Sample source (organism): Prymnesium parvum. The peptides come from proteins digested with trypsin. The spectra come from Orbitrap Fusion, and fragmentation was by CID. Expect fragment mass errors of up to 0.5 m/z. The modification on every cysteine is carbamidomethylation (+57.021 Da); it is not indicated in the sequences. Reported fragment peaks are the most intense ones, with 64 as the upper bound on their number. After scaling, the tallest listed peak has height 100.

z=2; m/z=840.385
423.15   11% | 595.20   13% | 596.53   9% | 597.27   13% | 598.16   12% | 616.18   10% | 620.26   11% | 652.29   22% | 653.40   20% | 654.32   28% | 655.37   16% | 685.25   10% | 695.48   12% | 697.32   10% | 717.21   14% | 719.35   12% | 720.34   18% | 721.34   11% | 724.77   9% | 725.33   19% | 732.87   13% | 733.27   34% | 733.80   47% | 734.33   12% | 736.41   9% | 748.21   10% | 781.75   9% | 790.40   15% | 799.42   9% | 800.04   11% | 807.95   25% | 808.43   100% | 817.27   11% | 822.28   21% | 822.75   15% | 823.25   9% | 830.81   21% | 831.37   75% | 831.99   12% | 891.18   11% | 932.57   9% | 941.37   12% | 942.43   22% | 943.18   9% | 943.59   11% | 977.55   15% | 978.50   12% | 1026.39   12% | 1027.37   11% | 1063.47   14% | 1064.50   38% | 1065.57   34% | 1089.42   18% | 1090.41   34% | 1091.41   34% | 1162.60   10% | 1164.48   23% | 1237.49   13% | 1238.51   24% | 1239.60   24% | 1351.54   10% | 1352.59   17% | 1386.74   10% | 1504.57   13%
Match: SQAFADQSKFEFM[Oxidation]K
Probability correct: 0.90
Competing matches: -
Calculated monoisotopic mass: 1678.7661 Da; Explained intensity: 19%; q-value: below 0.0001; Source protein: Histidine kinase/HSP90-like ATPase domain-containing protein (AB1Y20_016656, A0AB34ICA3); Taxon: Prymnesium parvum; Stretches of unproven order: S1-Q2, F4-D6, S8-K9, F10-E11, M13-K14
Matched peaks: y5 = 717.21 | y7 = 932.57 | y11^2 = 697.32 | y12^2 = 733.27 | b6 = 620.26 | b7 = 748.21 | b11 = 1239.60 | b12 = 1386.74 | y3-H2O = 423.15 | b8-H2O = 817.27 | prec-H2O^2 = 831.37